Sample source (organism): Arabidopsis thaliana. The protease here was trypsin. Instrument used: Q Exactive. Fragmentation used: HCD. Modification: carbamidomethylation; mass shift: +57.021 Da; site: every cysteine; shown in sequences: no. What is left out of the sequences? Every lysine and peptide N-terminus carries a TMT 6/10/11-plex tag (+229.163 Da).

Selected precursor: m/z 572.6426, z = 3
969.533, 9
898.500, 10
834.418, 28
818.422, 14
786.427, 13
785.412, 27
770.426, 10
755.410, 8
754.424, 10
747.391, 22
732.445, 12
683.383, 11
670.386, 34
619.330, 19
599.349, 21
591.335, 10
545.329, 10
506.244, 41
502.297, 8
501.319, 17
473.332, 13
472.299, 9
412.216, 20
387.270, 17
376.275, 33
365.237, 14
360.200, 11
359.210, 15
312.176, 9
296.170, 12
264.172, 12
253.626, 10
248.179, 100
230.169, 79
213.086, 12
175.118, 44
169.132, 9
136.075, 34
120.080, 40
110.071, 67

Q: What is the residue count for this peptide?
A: The peptide is 13 residues long.

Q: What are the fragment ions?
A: {"175.118": "y1 +R", "387.270": "y3 +IV", "502.297": "y4 +D", "599.349": "y5 +P", "670.386": "y6 +A", "785.412": "y7 +D", "898.500": "y8 +I", "969.533": "y9 +A", "359.210": "b1 +E", "506.244": "b2 +M[+15.9949]", "619.330": "b3 +I", "747.391": "b4 +Q", "818.422": "b5 +A", "683.383": "b4-CH4SO", "754.424": "b5-CH4SO", "591.335": "a3", "230.169": "tag ion", "786.427": "y7 isotope"}

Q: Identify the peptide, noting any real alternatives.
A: EM[+15.9949]IQAIDAPDIVR (confidence 0.99)